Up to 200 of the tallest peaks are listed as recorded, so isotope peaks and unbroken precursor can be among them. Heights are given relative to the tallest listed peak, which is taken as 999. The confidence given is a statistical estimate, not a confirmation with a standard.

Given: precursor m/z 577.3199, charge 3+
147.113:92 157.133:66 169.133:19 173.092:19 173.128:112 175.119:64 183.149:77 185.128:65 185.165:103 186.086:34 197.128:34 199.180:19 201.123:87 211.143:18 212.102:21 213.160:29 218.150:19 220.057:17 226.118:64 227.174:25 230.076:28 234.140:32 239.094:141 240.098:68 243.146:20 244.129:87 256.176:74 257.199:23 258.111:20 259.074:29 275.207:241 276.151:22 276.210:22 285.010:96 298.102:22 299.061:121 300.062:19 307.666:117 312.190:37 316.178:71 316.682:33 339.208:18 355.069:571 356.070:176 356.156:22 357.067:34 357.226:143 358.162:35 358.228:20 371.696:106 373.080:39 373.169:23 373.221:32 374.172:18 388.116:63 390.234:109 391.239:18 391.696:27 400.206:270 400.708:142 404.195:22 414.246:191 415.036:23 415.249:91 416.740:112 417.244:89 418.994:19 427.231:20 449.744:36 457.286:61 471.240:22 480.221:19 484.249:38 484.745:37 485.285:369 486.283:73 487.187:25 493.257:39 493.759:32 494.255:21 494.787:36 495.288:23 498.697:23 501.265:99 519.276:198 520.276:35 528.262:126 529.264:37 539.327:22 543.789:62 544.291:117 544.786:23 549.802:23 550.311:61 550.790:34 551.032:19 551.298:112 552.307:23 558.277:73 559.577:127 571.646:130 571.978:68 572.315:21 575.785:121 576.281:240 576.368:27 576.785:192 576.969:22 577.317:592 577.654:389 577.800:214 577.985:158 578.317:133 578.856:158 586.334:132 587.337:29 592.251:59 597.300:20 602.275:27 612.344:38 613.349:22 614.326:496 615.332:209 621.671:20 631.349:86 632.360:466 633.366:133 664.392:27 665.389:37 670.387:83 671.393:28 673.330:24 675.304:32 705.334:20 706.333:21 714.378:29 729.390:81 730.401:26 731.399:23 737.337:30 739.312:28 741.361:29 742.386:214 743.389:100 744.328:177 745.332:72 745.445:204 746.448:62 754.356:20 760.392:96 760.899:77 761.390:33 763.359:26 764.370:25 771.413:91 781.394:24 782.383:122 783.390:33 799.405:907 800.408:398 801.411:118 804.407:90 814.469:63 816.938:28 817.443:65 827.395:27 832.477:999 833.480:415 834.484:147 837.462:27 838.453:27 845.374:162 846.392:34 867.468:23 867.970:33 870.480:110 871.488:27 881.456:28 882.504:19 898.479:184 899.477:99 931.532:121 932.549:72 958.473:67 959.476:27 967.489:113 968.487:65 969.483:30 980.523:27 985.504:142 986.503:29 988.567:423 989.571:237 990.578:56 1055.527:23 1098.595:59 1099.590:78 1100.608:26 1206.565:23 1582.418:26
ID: RVTQEQGVSLLEDKK
Est. probability: 99%
Mods: none | Monoisotopic mass: 1728.9370 Da | Error: +0.5 ppm | Share of listed intensity explained: 63% | Cleavages seen: 13 of 14 | Source protein: Unconventional myosin-IXb (MYO9B, Q13459) | Residues: 1181-1195
Peak labels: 147.113 is y1; 275.207 is y2; 390.234 is y3; 519.276 is y4; 632.360 is y5; 745.445 is y6; 832.477 is y7; 416.740 is y7^2; 988.567 is y9; 494.787 is y9^2; 256.176 is b2; 357.226 is b3; 485.285 is b4; 243.146 is b4^2; 614.326 is b5; 307.666 is b5^2; 742.386 is b6; 371.696 is b6^2; 799.405 is b7; 400.206 is b7^2; 898.479 is b8; 449.744 is b8^2; 985.504 is b9; 493.257 is b9^2; 1098.595 is b10; 549.802 is b10^2; 257.199 is y2-H2O; 501.265 is y4-H2O; 814.469 is y7-H2O; 1099.590 is y10-NH3; 234.140 is b4-H2O^2; 597.300 is b5-NH3; 781.394 is b7-H2O; 782.383 is b7-NH3; 391.696 is b7-NH3^2; 967.489 is b9-H2O; 484.249 is b9-H2O^2; 484.745 is b9-NH3^2; 457.286 is a4; 586.334 is a5; 771.413 is a7; 870.480 is a8; 571.646 is p-NH3^3; 577.317 is p^3; 173.128 is VT-CO internal; 186.086 is QG internal; 199.180 is LL-CO internal; 201.123 is VT internal; 227.174 is LL internal; 244.129 is DK internal; 358.162 is LED internal; 373.169 is EDK internal; 276.210 is y2+i; 358.228 is b3+i; 391.239 is y3+i; 400.708 is b7^2+i; 417.244 is y7^2+i; 493.759 is b9^2+i; 495.288 is y9^2+i; 520.276 is y4+i; 571.978 is p-NH3^3+i; 572.315 is p-NH3^3+2i; 577.654 is p^3+i; 577.985 is p^3+2i; 578.317 is p^3+3i; 587.337 is a5+i; 615.332 is b5+i; 633.366 is y5+i; 743.389 is b6+i; 746.448 is y6+i; 783.390 is b7-NH3+i; 800.408 is b7+i; 801.411 is b7+2i; 833.480 is y7+i; 834.484 is y7+2i; 871.488 is a8+i; 899.477 is b8+i; 968.487 is b9-H2O+i; 969.483 is b9-H2O+2i; 986.503 is b9+i; 989.571 is y9+i; 990.578 is y9+2i

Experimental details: Species: Homo sapiens. Recorded for this sample: strain: NB4; material: cells; medium: RPMI-1640; method: label-free nanoLC-MS/MS, Q Exactive, Top10 HCD. Digestion protease: trypsin. Precursors were fragmented using HCD.